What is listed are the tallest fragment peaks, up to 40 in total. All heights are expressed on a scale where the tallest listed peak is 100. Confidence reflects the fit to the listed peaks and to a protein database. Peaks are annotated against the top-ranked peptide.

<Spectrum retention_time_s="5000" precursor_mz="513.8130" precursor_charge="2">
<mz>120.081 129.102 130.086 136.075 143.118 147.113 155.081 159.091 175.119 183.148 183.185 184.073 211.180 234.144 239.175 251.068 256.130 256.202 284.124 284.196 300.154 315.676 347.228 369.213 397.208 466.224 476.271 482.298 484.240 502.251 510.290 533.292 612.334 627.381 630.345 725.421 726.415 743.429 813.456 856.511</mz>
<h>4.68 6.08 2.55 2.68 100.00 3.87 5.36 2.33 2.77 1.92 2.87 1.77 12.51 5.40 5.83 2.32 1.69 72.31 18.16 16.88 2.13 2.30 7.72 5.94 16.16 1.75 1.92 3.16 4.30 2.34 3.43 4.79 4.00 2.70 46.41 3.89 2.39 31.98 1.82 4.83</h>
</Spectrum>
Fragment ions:
y1 +K 147.113
y2 +S 234.144
y3 +L 347.228
y4 +E 476.271
y5 +G 533.292
y6 +P 630.345
y6++ 315.676
y7 +L 743.429
y8 +I 856.511
b2 +[+57.0215]-LI 284.196
y1-H2O 129.102
y1-NH3 130.086
y6-H2O 612.334
y7-H2O 725.421
a1 143.118
a2 256.202
PG internal 155.081
PGE internal 284.124
GEL internal 300.154
LPGE internal 397.208
PGELS internal 484.240
ID: [+57.0215]-LILPGELSK
Match confidence: probable, 85%
Not ruled out: none close
Elemental formula: C47H83N11O14; Cleavages seen: 8 of 8; Protein match: Histone H2B (D9Q98_010011, A0A9D4TFW2); Species: Chlorella vulgaris; Order not shown by the fragments: none

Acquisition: Sampled organism(s): Chlorella vulgaris. Sample details: material: whole cells; treatment: spark discharge; extract: pellet; time: directly processed. Proteins were proteolysed with trypsin. Instrument = Q Exactive; fragmentation = HCD.